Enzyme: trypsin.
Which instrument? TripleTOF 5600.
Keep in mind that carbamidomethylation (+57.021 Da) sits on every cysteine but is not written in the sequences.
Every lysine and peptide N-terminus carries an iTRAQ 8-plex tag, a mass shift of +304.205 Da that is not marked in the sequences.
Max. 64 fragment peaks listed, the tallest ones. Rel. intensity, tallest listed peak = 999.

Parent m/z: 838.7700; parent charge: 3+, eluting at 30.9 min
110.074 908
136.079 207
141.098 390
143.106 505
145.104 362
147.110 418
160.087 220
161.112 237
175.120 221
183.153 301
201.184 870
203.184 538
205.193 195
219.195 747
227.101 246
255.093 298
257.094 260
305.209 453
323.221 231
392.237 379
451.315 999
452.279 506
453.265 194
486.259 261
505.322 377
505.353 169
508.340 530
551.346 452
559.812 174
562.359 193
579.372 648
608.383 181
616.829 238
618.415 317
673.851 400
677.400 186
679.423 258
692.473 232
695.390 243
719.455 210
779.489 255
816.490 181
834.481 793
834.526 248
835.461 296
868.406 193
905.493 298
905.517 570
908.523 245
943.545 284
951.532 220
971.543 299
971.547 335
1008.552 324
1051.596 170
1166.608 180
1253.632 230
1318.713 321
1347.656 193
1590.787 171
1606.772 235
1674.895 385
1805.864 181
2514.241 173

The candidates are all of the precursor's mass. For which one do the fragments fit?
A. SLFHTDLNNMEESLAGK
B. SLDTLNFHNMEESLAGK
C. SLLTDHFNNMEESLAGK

C, which is SLLTDHFNNMEESLAGK. The number of matched b and y ions is 12 for A, 12 for B and 16 for C.

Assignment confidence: 0.99
Peaks accounted for: 451.315 = y1 | 110.074 = imm. H | 834.481 = b5 | 579.372 = y3 | 508.340 = y2 | 305.209 = tag ion | 673.851 = b9++ | 392.237 = b1 | 505.322 = b2 | 971.547 = b6 | 618.415 = b3 | 943.545 = a6 | 779.489 = y5 | 908.523 = y6 | 616.829 = b8++ | 1606.772 = b11 | 692.473 = y4 | 719.455 = b4 | 562.359 = y3-NH3 | 868.406 = b12++ | 1805.864 = b13-NH3 | 816.490 = b5-H2O | 559.812 = b7++